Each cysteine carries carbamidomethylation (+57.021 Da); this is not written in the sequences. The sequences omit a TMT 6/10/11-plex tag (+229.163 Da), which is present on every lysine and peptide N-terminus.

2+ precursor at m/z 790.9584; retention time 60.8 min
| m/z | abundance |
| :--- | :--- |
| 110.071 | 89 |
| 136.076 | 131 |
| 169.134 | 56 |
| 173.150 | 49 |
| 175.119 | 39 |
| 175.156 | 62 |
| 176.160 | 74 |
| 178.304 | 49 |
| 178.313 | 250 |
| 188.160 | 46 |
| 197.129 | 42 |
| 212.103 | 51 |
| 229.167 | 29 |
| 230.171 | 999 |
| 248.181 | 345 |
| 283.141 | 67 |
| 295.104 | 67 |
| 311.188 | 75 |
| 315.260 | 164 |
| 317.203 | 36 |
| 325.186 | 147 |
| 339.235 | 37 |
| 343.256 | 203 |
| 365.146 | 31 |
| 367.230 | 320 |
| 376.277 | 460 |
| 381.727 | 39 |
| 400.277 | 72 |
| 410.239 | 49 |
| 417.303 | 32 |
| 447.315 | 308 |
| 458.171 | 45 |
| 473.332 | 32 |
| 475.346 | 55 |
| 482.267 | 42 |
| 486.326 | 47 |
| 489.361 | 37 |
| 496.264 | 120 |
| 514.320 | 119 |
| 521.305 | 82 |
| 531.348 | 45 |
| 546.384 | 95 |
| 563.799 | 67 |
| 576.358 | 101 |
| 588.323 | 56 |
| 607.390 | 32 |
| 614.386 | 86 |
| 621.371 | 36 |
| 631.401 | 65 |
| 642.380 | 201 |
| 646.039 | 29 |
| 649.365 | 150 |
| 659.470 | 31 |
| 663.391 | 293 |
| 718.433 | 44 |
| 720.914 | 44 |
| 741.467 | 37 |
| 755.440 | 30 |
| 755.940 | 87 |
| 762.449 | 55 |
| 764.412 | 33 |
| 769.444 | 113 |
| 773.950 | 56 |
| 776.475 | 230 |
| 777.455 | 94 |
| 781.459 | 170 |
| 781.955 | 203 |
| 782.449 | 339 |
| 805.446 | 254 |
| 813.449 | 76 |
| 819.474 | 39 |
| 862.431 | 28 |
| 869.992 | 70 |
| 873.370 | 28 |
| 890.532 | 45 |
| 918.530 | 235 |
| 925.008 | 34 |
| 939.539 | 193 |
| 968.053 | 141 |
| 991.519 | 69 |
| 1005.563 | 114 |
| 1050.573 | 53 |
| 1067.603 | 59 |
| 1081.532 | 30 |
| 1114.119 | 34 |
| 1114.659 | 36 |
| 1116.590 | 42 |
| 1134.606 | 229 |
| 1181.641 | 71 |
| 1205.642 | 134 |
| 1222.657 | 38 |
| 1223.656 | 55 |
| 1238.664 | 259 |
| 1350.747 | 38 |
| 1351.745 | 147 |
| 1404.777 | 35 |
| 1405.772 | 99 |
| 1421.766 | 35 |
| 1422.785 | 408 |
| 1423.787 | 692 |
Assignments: 376.28 is y1 | 447.32 is y2 | 576.36 is y3 | 663.39 is y4 | 776.48 is y5 | 939.54 is y6 | 1067.60 is y7 | 1181.64 is y8 | 1238.66 is y9 | 343.26 is b1 | 400.28 is b2 | 514.32 is b3 | 642.38 is b4 | 805.45 is b5 | 918.53 is b6 | 1005.56 is b7 | 1134.61 is b8 | 1205.64 is b9 | 1050.57 is y7-17 | 1116.59 is b8-18 | 315.26 is a1 | 486.33 is a3 | 614.39 is a4 | 890.53 is a6 | 781.96 is precursor-18^2+ | 782.45 is precursor-17^2+ | 136.08 is immonium Y | 230.17 is tag ion
Best hit: LGNQYLSEAK
Match probability: 99%
Other contenders: none found
Molecular formula: C65[13C]8H119N15[15N]2O21; Calculated mass: 1579.8976 Da; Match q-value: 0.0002; Precursor neutral mass: 1579.902 Da; Residues whose order the peaks leave open: none

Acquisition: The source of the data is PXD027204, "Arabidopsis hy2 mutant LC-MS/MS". The sample under study is from Arabidopsis thaliana. Sample details: strain: Col-4; material: seedlings; genotype: wild type; medium: half-strength Murashige and Skoog, 1% sucrose, agar; fraction: 5. Digestion enzyme: trypsin. Spectra were recorded on Orbitrap Fusion Lumos using HCD fragmentation.